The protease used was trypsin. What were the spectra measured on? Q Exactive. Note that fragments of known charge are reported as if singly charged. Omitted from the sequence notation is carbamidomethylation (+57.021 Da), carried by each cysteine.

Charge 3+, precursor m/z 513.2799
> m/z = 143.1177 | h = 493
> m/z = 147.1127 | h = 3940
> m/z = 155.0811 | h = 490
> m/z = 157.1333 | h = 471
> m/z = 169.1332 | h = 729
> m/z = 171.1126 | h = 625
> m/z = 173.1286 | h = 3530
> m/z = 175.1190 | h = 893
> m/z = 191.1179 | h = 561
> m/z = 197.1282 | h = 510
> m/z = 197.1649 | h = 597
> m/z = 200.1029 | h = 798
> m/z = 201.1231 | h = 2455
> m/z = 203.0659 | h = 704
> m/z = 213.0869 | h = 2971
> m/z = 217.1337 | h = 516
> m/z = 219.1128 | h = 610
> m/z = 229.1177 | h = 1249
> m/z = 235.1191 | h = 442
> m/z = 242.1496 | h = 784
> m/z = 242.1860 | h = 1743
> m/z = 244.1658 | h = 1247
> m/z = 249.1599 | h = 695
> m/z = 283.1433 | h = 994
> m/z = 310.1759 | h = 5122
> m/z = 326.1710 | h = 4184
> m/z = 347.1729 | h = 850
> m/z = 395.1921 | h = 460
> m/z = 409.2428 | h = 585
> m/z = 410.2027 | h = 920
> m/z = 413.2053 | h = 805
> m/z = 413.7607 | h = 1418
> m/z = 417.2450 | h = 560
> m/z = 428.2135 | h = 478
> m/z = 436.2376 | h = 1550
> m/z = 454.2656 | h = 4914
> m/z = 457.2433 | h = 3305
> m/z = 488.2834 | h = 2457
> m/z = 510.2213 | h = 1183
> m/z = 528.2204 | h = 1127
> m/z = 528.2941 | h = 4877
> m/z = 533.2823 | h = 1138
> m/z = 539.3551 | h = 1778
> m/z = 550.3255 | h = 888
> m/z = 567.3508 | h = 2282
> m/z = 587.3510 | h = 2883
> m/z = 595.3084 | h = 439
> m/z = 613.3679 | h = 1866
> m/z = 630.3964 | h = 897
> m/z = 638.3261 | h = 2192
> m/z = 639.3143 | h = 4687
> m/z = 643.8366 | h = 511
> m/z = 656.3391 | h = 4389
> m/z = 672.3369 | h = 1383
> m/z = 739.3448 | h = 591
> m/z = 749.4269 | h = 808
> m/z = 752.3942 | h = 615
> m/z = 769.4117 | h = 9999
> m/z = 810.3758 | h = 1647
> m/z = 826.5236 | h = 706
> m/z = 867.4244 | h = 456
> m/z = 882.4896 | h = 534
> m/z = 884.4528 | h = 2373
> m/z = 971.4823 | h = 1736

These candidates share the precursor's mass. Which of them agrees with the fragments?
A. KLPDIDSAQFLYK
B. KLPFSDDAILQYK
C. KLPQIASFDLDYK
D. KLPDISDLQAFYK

Answer: D
b and y ions matched to peaks: 7 for A, 3 for B, 3 for C and 11 for D.

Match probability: 99%
Peak annotations:
y1: 147.1127
y2: 310.1759
y3: 457.2433
y5: 656.3391
y7: 884.4528
y8: 971.4823
b2: 242.1860
b4: 454.2656
b5: 567.3508
b7: 769.4117
b8: 882.4896
y5-NH3: 639.3143
y7-NH3: 867.4244
b5-NH3: 550.3255
a5: 539.3551
internal IS-CO: 173.1286
internal AF-CO: 191.1179
internal QA: 200.1029
internal IS: 201.1231
internal SD: 203.0659
internal PD: 213.0869
internal AF: 219.1128
internal DI: 229.1177
internal LQ: 242.1496
internal LPD: 326.1710
internal QAF: 347.1729
internal PDIS: 413.2053
internal DLQA: 428.2135